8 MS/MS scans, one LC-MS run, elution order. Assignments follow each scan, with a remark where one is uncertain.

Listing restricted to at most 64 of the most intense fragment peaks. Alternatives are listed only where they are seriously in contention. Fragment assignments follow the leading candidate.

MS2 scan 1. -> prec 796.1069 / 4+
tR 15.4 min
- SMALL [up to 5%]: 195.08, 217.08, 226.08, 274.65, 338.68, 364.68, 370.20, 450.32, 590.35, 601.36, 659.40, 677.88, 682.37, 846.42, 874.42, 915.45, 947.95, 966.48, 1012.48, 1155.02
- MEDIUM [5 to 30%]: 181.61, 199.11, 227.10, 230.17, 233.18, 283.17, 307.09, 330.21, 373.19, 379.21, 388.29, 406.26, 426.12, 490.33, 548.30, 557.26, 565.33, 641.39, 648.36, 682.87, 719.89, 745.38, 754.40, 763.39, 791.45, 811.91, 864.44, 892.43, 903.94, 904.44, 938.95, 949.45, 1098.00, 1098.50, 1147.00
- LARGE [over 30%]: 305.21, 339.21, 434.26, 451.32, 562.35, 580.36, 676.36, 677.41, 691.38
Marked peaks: {"y1 +K[+304.2071]": 451.32, "y2 +E": 580.36, "y3 +P": 677.41, "y3 2+": 339.21, "y4 +N": 791.45, "b1 +[+304.2071]-E": 434.26, "b2 +N": 548.30, "b3 +Q": 676.36, "b4 +S": 763.39, "b5 +E": 892.43, "b6 +G": 949.45, "b7 2+ +K[+304.2071]": 691.38, "b8 2+ +G": 719.89, "y2-H2O": 562.35, "y3-H2O": 659.40, "y3-H2O 2+": 330.21, "b4-H2O": 745.38, "b5-H2O": 874.42, "b7-H2O 2+": 682.37, "b7-NH3 2+": 682.87, "b9-H3PO4 2+": 754.40, "b10-H3PO4 2+": 811.91, "a1": 406.26, "a3": 648.36, "a5": 864.44, "internal-PE-CO": 199.11, "internal-SE": 217.08, "internal-PE": 227.10, "internal-GK[+304.2071]": 490.33, "whole tag": 305.21}
Suggested sequence: [+304.2071]-ENQSEGK[+304.2071]GS[+79.9663]DSDS[+79.9663]EGDNPEK[+304.2071]
Assignment confidence: tentative, 60%
Alternative assignments: [+304.2071]-ENQSEGK[+304.2071]GS[+79.9663]DS[+79.9663]DSEGDNPEK[+304.2071] (tentative, 40%)
Source protein: Vacuolar protein sorting-associated protein 4A (VPS4A, Q9UN37)

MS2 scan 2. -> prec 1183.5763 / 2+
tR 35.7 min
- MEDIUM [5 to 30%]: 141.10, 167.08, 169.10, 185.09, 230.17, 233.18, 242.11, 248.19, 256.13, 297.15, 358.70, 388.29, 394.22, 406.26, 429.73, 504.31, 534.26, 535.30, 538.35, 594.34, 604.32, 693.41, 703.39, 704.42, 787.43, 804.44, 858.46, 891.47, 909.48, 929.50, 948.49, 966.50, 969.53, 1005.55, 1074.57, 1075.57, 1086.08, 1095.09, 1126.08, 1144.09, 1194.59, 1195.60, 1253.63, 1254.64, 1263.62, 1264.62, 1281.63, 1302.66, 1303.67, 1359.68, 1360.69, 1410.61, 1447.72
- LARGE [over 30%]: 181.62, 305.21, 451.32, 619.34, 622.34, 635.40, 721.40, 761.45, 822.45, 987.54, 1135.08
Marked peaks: {"y1 +K[+304.2071]": 451.32, "y2 +S": 538.35, "y3 +P": 635.40, "b1 +[+304.2071]-T": 406.26, "b2 +E": 535.30, "b3 +S": 622.34, "b4 +V": 721.40, "b5 +T": 822.45, "b6 +S": 909.48, "b7 +G": 966.50, "b9 +PM": 1194.59, "b10 +S": 1281.63, "y4-H3PO4": 704.42, "y5-H3PO4": 761.45, "y7-H3PO4": 987.54, "y8-H3PO4": 1074.57, "y10-H3PO4": 1302.66, "y11-H3PO4": 1359.68, "b3-H2O": 604.32, "b4-H2O": 703.39, "b5-H2O": 804.44, "b6-H2O": 891.47, "b7-H2O": 948.49, "b10-H2O": 1263.62, "a3": 594.34, "a4": 693.41, "a10": 1253.63, "internal-SP-H2O": 167.08, "internal-SP": 185.09, "internal-SGP": 242.11, "whole tag": 305.21, "y8-H3PO4 iso1": 1075.57, "b9 iso1": 1195.60, "a10 iso1": 1254.64, "b10-H2O iso1": 1264.62, "y11-H3PO4 iso1": 1360.69}
Suggested sequence: [+304.2071]-TESVTSGPMSPEGS[+79.9663]PSK[+304.2071]
Assignment confidence: firm, 99%
Alternative assignments: none found
Elemental formula: C84[13C]14H163N20[15N]4O38PS | Mass error: +0.5 ppm | Source protein: Beta-adducin (ADD2, P35612)

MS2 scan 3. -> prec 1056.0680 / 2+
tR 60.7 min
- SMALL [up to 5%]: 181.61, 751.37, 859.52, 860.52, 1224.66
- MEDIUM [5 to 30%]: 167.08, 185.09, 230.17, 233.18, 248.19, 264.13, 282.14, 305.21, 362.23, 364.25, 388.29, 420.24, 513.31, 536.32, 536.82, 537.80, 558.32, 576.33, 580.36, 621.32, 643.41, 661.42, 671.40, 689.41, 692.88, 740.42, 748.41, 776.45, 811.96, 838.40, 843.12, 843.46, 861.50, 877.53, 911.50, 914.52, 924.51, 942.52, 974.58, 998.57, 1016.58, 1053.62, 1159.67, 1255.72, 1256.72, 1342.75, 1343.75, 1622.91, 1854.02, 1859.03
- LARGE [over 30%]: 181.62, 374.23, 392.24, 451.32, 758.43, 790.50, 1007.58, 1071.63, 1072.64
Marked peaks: {"y1 +K[+304.2071]": 451.32, "y2 +E": 580.36, "y4 +PL": 790.50, "y5 +S": 877.53, "y6 +P": 974.58, "y7 +P": 1071.63, "y7 2+": 536.32, "y9 +PS": 1255.72, "b1 +[+304.2071]-S": 392.24, "b3 +PS": 576.33, "b4 +L": 689.41, "y5-H2O": 859.52, "y7-H2O": 1053.62, "b3-H2O": 558.32, "b4-H2O": 671.40, "b5-H3PO4": 758.43, "b5-H2O": 838.40, "b7-H3PO4": 942.52, "a1": 364.25, "a4": 661.42, "internal-PS-H2O": 167.08, "internal-PS": 185.09, "internal-PSP-H2O": 264.13, "internal-PSP": 282.14, "internal-PPSPLE": 621.32, "whole tag": 305.21, "y7 2+ iso1": 536.82, "y5-H2O iso1": 860.52, "y7 iso1": 1072.64}
Suggested sequence: [+304.2071]-SPSLS[+79.9663]PSPPSPLEK[+304.2071]
Assignment confidence: fair, 70%
Alternative assignments: [+304.2071]-SPSLSPS[+79.9663]PPSPLEK[+304.2071] (speculative, 20%); [+304.2071]-S[+79.9663]PSLSPSPPSPLEK[+304.2071] (speculative, 5%)
Source protein: Microtubule-associated protein 1B (MAP1B, P46821)

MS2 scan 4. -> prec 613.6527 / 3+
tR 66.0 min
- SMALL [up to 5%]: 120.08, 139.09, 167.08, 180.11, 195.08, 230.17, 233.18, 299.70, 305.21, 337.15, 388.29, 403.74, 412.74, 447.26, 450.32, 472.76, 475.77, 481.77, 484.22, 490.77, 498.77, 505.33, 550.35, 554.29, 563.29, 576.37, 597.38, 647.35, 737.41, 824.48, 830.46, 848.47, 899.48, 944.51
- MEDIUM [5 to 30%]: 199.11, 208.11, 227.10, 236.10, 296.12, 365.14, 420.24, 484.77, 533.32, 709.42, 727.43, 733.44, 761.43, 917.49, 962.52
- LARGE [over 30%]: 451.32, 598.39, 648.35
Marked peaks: {"y1 +K[+304.2071]": 451.32, "y2 +F": 598.39, "y2 2+": 299.70, "y3 +E": 727.43, "y4 +P": 824.48, "y4 2+": 412.74, "b1 +[+304.2071]-D": 420.24, "b2 +I": 533.32, "b3 +D": 648.35, "b4 +I": 761.43, "b5 +S": 848.47, "y3-H2O": 709.42, "y4-H2O 2+": 403.74, "y5-H3PO4 2+": 447.26, "y6-H3PO4 2+": 490.77, "b5-H2O": 830.46, "b6-H3PO4": 917.49, "a2": 505.33, "a4": 733.44, "internal-PE-CO": 199.11, "internal-PE": 227.10, "F immonium": 120.08, "whole tag": 305.21}
Suggested sequence: [+304.2071]-DIDISS[+79.9663]PEFK[+304.2071]
Assignment confidence: firm, 99%
Alternative assignments: none found
Elemental formula: C67[13C]14H130N13[15N]4O28P | Mass error: +0.2 ppm | Source protein: Neuroblast differentiation-associated protein AHNAK (AHNAK, Q09666)

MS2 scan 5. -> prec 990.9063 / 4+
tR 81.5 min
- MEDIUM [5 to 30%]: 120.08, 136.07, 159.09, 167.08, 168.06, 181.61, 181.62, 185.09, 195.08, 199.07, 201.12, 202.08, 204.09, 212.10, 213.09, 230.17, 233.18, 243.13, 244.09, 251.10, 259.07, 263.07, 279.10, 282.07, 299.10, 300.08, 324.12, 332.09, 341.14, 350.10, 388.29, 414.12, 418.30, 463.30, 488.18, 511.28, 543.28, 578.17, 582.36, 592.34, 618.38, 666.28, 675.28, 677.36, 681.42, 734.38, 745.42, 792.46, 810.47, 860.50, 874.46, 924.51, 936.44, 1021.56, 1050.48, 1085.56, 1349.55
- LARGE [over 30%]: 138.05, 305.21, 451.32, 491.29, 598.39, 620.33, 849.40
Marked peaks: {"y1 +K[+304.2071]": 451.32, "y2 +F": 598.39, "y3 +M[+15.9949]": 745.42, "y4 +E": 874.46, "y6 +PN": 1085.56, "y6 2+": 543.28, "b1 +[+304.2071]-W": 491.29, "b2 +E": 620.33, "b3 +G": 677.36, "b4 +G": 734.38, "b5 +D": 849.40, "b6 +S": 936.44, "b7 +N": 1050.48, "y3-CH4SO": 681.42, "y4-CH4SO": 810.47, "y5-CH4SO": 924.51, "y6-CH4SO": 1021.56, "y6-CH4SO 2+": 511.28, "b10-H3PO4": 1349.55, "a1": 463.30, "a2": 592.34, "internal-DP-CO": 185.09, "internal-SN": 202.08, "internal-PN": 212.10, "internal-DP": 213.09, "internal-LE": 243.13, "internal-NE": 244.09, "internal-DY-CO": 251.10, "internal-DM[+15.9949]": 263.07, "internal-DY": 279.10, "internal-SDM[+15.9949]-H2O": 332.09, "internal-PNE": 341.14, "internal-SDM[+15.9949]": 350.10, "internal-PNEM[+15.9949]": 488.18, "F immonium": 120.08, "Y immonium": 136.07, "W immonium": 159.09, "whole tag": 305.21}
Suggested sequence: [+304.2071]-WEGGDSNS[+79.9663]DDYDLESDM[+15.9949]SNGWDPNEM[+15.9949]FK[+304.2071]
Assignment confidence: good, 85%
Alternative assignments: none found
Elemental formula: C152[13C]14H237N36[15N]4O66PS2 | Mass error: +0.3 ppm | Source protein: Ataxin-2-like protein (ATXN2L, Q8WWM7)

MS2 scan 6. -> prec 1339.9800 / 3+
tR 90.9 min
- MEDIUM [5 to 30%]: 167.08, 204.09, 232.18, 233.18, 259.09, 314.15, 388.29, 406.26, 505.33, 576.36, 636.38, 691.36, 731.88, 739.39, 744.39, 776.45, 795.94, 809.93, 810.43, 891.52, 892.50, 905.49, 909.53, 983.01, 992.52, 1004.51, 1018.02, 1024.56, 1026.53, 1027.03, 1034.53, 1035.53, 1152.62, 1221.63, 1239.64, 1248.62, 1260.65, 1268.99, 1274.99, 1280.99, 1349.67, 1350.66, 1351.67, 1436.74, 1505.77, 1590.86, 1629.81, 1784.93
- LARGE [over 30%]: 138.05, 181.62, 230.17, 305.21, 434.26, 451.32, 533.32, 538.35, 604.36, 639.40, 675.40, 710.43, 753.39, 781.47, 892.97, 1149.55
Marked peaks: {"y1 +K[+304.2071]": 451.32, "y2 +S": 538.35, "y3 +T": 639.40, "y4 +A": 710.43, "y5 +A": 781.47, "y6 +Q": 909.53, "y7 +D": 1024.56, "y8 +Q": 1152.62, "y9 +S": 1239.64, "b1 +[+304.2071]-E": 434.26, "b2 +V": 533.32, "b3 +A": 604.36, "b4 +A": 675.40, "b5 +T": 776.45, "b6 +E": 905.49, "b7 +E": 1034.53, "b8 +D": 1149.55, "b9 +V": 1248.62, "b10 +T": 1349.67, "b11 +R": 1505.77, "b11 2+": 753.39, "b12 2+ +L": 809.93, "y6-H2O": 891.52, "y6-NH3": 892.50, "y9-H2O": 1221.63, "b11-H2O 2+": 744.39, "b14-H3PO4": 1784.93, "b14-H3PO4 2+": 892.97, "b17-H3PO4 2+": 1035.53, "a1": 406.26, "a2": 505.33, "a3": 576.36, "internal-EE": 259.09, "whole tag": 305.21, "b12 2+ iso1": 810.43}
Suggested sequence: [+304.2071]-EVAATEEDVTRLPS[+79.9663]PTSPFS[+79.9663]SLSQDQAATSK[+304.2071]
Assignment confidence: tentative, 40%
Alternative assignments: [+304.2071]-EVAATEEDVTRLPS[+79.9663]PTSPFSS[+79.9663]LSQDQAATSK[+304.2071] (tentative, 40%); [+304.2071]-EVAATEEDVTRLPS[+79.9663]PTS[+79.9663]PFSSLSQDQAATSK[+304.2071] (speculative, 10%); [+304.2071]-EVAATEEDVTRLPS[+79.9663]PTSPFSSLS[+79.9663]QDQAATSK[+304.2071] (speculative, 5%)
Source protein: LIM domain only protein 7 (LMO7, Q8WWI1)

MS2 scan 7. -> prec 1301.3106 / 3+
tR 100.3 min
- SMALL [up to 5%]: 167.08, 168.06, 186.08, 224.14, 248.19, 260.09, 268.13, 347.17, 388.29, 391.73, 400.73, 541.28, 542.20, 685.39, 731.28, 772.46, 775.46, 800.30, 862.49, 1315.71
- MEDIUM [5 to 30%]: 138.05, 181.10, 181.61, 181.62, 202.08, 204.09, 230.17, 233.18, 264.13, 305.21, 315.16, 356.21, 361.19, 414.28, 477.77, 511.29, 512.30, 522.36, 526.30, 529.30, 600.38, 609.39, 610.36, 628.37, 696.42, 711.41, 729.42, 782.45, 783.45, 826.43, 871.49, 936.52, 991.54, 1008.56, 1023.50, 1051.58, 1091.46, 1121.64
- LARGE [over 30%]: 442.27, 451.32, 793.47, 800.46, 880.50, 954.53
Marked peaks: {"y1 +K[+304.2071]": 451.32, "y2 +A": 522.36, "y3 +S": 609.39, "y4 +S": 696.42, "y5 +P": 793.47, "y6 +S": 880.50, "y7 +Q": 1008.56, "y8 +L": 1121.64, "b1 +[+304.2071]-H": 442.27, "b2 +S": 529.30, "b3 +V": 628.37, "b4 +T": 729.42, "b5 +A": 800.46, "b5 2+": 400.73, "b6 +A": 871.49, "y5-H2O": 775.46, "y6-H2O": 862.49, "y7-NH3": 991.54, "b2-H2O": 511.29, "b3-H2O": 610.36, "b4-H2O": 711.41, "b4-H2O 2+": 356.21, "b5-H2O": 782.45, "b5-H2O 2+": 391.73, "b7-H3PO4": 954.53, "b7-H3PO4 2+": 477.77, "b8-H3PO4": 1051.58, "b8-H3PO4 2+": 526.30, "a1": 414.28, "a3": 600.38, "a5": 772.46, "internal-SN": 202.08, "internal-SGD": 260.09, "internal-LSN": 315.16, "whole tag": 305.21}
Suggested sequence: [+304.2071]-HSVTAAT[+79.9663]PPPS[+79.9663]PTSGESGDLLSNLLQSPSSAK[+304.2071]
Assignment confidence: tentative, 40%
Alternative assignments: [+304.2071]-HSVTAAT[+79.9663]PPPSPTSGESGDLLS[+79.9663]NLLQSPSSAK[+304.2071] (speculative, 30%); [+304.2071]-HSVTAAT[+79.9663]PPPSPTSGES[+79.9663]GDLLSNLLQSPSSAK[+304.2071] (speculative, 15%); [+304.2071]-HSVTAAT[+79.9663]PPPSPTS[+79.9663]GESGDLLSNLLQSPSSAK[+304.2071] (speculative, 10%)
Source protein: Exportin-6 (XPO6, Q96QU8)

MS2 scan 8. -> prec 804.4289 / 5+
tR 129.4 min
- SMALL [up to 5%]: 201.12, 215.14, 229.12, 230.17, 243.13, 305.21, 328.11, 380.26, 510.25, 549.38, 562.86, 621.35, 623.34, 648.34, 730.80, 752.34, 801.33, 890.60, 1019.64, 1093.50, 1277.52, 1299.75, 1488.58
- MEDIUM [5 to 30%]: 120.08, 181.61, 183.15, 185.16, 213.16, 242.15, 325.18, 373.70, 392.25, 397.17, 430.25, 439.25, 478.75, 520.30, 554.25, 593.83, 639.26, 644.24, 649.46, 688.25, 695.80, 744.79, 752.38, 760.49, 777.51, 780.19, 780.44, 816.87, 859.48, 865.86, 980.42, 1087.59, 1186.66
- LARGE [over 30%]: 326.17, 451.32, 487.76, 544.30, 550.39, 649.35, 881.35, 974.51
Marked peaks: {"y1 +K[+304.2071]": 451.32, "y2 +V": 550.39, "y3 +V": 649.46, "y4 +Q": 777.51, "y5 +I": 890.60, "y6 +E": 1019.64, "b1 +[+304.2071]-S": 392.25, "b2 +Q": 520.30, "b3 +E": 649.35, "b5 +PL": 859.48, "b6 +D": 974.51, "b7 +L": 1087.59, "b8 +V": 1186.66, "b9 +L": 1299.75, "y4-NH3": 760.49, "a3": 621.35, "internal-LV-CO": 185.16, "internal-LD-CO": 201.12, "internal-LV": 213.16, "internal-IE-CO": 215.14, "internal-LD": 229.12, "internal-IQ": 242.15, "internal-IE": 243.13, "internal-PLD": 326.17, "internal-PDD": 328.11, "internal-PPSD": 397.17, "internal-PLDL": 439.25, "internal-PPSDL": 510.25, "internal-PPSDLI": 623.34, "internal-PDDC[+57.0215]R": 644.24, "whole tag": 305.21}
Suggested sequence: [+304.2071]-SQEPLDLVLVPDDC[+57.0215]RPGT[+79.9663]PPSDLIEIQVVK[+304.2071]
Assignment confidence: fair, 65%
Alternative assignments: [+304.2071]-SQEPLDLVLVPDDC[+57.0215]RPGTPPS[+79.9663]DLIEIQVVK[+304.2071] (speculative, 25%)
Source protein: Zinc finger protein 784 (ZNF784, Q8NCA9)

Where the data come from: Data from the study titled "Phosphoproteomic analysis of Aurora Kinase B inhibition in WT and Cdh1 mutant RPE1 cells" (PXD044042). The sample under study is from Homo sapiens. Sample details: strain: RPE1; material: cells; tmt mix: wild type and Cdh1 mutant, barasertib and untreated. Protease: trypsin. MS/MS on Orbitrap Eclipse, fragmentation by HCD.